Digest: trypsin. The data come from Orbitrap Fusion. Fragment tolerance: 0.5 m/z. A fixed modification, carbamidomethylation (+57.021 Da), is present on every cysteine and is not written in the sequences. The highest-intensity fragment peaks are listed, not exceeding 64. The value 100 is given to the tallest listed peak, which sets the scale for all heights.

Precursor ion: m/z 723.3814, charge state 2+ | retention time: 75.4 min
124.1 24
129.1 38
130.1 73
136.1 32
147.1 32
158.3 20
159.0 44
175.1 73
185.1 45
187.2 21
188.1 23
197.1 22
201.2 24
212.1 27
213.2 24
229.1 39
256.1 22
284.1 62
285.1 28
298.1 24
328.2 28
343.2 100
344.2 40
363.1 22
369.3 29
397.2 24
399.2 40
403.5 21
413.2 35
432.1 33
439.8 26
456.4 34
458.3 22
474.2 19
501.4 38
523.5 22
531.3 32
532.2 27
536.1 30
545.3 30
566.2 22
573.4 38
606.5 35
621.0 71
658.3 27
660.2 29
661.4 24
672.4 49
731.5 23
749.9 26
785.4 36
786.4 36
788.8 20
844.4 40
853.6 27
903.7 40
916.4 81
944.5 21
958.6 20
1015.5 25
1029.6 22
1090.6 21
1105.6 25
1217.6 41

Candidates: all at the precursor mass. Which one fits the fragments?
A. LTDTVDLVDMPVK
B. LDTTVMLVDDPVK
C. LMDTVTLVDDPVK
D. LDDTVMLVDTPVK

B.

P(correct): 0.99
Fragment matches:
ion	m/z
y1	147.1
y3	343.2
y4	458.3
y5	573.4
y6	672.4
y7	785.4
y8	916.4
y9	1015.5
y11	1217.6
b2	229.1
b6	661.4
y1-H2O	129.1
b2-NH3	212.1
b4-H2O	413.2
a2	201.2